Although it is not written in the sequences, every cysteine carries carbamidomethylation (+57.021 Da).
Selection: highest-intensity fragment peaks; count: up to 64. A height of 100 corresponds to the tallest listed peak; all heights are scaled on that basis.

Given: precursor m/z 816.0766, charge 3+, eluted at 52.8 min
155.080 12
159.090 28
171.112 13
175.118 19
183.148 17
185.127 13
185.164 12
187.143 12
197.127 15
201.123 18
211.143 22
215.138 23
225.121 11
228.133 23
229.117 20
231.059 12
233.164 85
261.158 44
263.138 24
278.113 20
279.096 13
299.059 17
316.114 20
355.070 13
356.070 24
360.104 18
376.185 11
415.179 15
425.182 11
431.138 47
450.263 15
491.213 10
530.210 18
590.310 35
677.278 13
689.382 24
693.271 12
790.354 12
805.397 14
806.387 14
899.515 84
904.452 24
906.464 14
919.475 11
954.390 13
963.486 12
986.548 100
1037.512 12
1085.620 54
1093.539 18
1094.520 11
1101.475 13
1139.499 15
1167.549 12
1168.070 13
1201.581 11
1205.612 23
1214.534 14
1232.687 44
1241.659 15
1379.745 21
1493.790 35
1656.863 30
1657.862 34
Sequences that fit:
1. IFDDEAVYNFFVSPIVGEEKK (confidence 0.99)
Elemental formula: C115H168N24O35 | Calculated mass: 2445.2104 Da | Backbone bonds with an ion: 12 of 20 | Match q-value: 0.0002 | From protein: ATP synthase delta chain, chloroplastic (LOC104229705, A0A1U7X2J7) | Measured neutral mass: 2445.208 Da
Fragment matches:
171.11 → internal-AV
183.15 → internal-PI-CO
211.14 → internal-PI
231.06 → internal-DD
233.16 → a2
261.16 → b2
263.14 → internal-VY
278.11 → internal-YN
316.11 → internal-DEA
360.10 → internal-DDE
376.19 → b3
415.18 → internal-DEAV
425.18 → internal-YNF
431.14 → internal-DDEA
450.26 → y8 2+
491.21 → b4
590.31 → y5
689.38 → y6
790.35 → b7
899.52 → y8
986.55 → y9
1085.62 → y10
1093.54 → y19 2+
1214.53 → b10
1232.69 → y11
1379.75 → y12
1493.79 → y13
1656.86 → y14
1657.86 → y14 iso1

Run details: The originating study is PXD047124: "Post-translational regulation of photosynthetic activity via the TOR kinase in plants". Sample origin: Nicotiana benthamiana. Sample details: material: leaf; treatment: biotin labelling; time: 30 min; extract: streptavidin enrichment of biotinylated proteins. The sample was digested using trypsin. Acquisition details: instrument Q Exactive, fragmentation HCD.